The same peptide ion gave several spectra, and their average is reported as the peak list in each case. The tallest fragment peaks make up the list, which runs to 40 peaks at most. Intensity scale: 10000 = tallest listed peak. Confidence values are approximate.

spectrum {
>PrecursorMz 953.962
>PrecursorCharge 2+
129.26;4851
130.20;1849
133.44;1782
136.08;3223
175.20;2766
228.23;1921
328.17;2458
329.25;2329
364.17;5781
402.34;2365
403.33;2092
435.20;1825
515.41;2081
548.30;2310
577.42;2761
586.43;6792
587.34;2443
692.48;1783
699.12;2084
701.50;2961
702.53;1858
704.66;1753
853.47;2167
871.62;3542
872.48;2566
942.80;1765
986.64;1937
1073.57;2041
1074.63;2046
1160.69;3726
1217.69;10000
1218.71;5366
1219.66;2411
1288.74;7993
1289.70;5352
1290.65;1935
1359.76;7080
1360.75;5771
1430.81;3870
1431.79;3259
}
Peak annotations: 175.20 -> y1, 402.34 -> y3, 515.41 -> y4, 586.43 -> y5, 701.50 -> y6, 871.62 -> y8, 986.64 -> y9, 1073.57 -> y10, 1160.69 -> y11, 1217.69 -> y12, 1288.74 -> y13, 1359.76 -> y14, 1430.81 -> y15, 364.17 -> b3, 548.30 -> b5, 853.47 -> y8-18, 587.34 -> y5 M+1, 1218.71 -> y12 M+1, 1289.70 -> y13 M+1, 1360.75 -> y14 M+1, 1431.79 -> y15 M+1
Peptide call: SEM[Oxidation]IAAAGSSDAVDALINR 99%
PTMs: oxidation on M3 | Cleavages seen: 14 of 18

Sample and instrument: The specimen is from Zea mays. MS/MS fragmentation: HCD. Low-resolution MS/MS; allow 0.5 m/z on fragment masses.